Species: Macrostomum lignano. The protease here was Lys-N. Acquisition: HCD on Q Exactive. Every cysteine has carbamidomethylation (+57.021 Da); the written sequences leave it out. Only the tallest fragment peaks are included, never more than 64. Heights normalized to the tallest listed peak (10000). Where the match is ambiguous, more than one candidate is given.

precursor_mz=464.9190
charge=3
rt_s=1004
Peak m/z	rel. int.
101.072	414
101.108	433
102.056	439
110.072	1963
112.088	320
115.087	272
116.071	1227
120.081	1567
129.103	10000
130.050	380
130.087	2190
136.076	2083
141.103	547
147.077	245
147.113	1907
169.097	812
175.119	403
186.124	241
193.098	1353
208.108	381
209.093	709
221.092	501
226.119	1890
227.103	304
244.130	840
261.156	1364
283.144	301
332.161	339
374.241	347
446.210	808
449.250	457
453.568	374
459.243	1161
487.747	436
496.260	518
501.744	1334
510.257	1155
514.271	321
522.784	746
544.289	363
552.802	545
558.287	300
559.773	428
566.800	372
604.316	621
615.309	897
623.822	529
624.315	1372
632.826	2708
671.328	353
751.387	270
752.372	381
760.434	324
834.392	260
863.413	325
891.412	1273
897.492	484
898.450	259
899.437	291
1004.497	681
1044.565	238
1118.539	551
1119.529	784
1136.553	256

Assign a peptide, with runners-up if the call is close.
KGYFHRTEINK
Confidence: very strong

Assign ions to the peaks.
a1	101.108
imm. E	102.056
imm. H	110.072
imm. R-NH3	112.088
imm. F	120.081
y1-H2O	129.103
y1-NH3	130.087
imm. Y	136.076
y1	147.113
b2-NH3	169.097
b2	186.124
GY-CO internal	193.098
GY internal	221.092
y2-NH3	244.130
y2	261.156
b3-NH3	332.161
y3	374.241
y7 2+	449.250
prec-NH3 3+	459.243
b4	496.260
b8-NH3 2+	501.744
b8 2+	510.257
y8-NH3 2+	514.271
y8 2+	522.784
b9-NH3 2+	558.287
b9 2+	566.800
y9 2+	604.316
b5-H2O	615.309
b10 2+	623.822
y10-NH3 2+	624.315
y10 2+	632.826
y6	760.434
y7	897.492
y8	1044.565

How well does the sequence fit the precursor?
The expected m/z is 464.9176, making the error +3.0 ppm.